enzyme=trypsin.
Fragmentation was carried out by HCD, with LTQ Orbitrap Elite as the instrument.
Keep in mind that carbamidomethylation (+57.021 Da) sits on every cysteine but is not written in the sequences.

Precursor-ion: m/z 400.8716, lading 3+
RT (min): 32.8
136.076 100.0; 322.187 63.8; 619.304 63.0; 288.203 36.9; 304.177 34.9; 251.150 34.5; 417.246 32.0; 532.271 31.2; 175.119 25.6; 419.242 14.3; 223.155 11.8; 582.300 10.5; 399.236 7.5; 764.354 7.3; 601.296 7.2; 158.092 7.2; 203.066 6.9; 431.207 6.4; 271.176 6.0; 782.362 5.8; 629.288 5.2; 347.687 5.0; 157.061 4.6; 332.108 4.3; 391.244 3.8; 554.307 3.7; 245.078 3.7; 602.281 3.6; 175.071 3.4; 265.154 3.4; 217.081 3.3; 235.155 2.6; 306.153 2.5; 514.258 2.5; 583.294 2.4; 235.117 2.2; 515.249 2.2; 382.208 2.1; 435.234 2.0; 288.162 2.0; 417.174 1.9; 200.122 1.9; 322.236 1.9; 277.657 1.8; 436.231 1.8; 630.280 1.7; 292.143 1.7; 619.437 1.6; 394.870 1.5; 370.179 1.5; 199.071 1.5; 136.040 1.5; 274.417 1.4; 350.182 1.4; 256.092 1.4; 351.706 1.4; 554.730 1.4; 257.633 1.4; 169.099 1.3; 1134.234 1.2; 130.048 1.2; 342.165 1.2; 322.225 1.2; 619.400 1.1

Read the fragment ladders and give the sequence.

The precursor ion at m/z 400.8716 carries charge 3+, so its neutral mass is 1199.593 Da.

y series, reading in from the C-terminus, initial value water plus a proton (19.018):
y1 175.119: +156.101 = R
y2 288.203: +113.084 = L/I
y3 417.246: +129.043 = E
y4 532.271: +115.025 = D
y5 619.304: +87.033 = S
y6 782.362: +163.058 = Y
The whole peptide (MH+) lies 418.24 above the last y ion, matching a gap, left open

Reading from the N-terminal end, the b series starts at a proton (1.007):
b2 251.150: +250.143 = possibly H + L/I (order not shown)
b3 322.187: +71.037 = A
b4 419.242: +97.055 = P
b5 582.300: +163.058 = Y

From these steps alone: <250.143>APYSDELR. L is written for L/I.

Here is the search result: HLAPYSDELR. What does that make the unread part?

HL accounts for the 250.143 gap (calc. 250.143).
Whole peptide: calculated 1199.593 Da, measured 1199.593.

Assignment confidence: 99%
Peak assignments: 175.119 -> y1, 288.203 -> y2, 417.246 -> y3, 532.271 -> y4, 619.304 -> y5, 782.362 -> y6, 251.150 -> b2, 322.187 -> b3, 419.242 -> b4, 582.300 -> b5, 158.092 -> y1-NH3, 271.176 -> y2-NH3, 399.236 -> y3-H2O, 200.122 -> y3-H2O^2, 514.258 -> y4-H2O, 515.249 -> y4-NH3, 257.633 -> y4-H2O^2, 601.296 -> y5-H2O, 602.281 -> y5-NH3, 764.354 -> y6-H2O, 431.207 -> y7-H2O^2, 304.177 -> b3-H2O, 223.155 -> a2, 391.244 -> a4, 554.307 -> a5, 394.870 -> precursor-H2O^3, 169.099 -> int(AP), 175.071 -> int(SD-CO), 203.066 -> int(SD), 217.081 -> int(DE-CO), 245.078 -> int(DE), 332.108 -> int(SDE), 136.076 -> imm. Y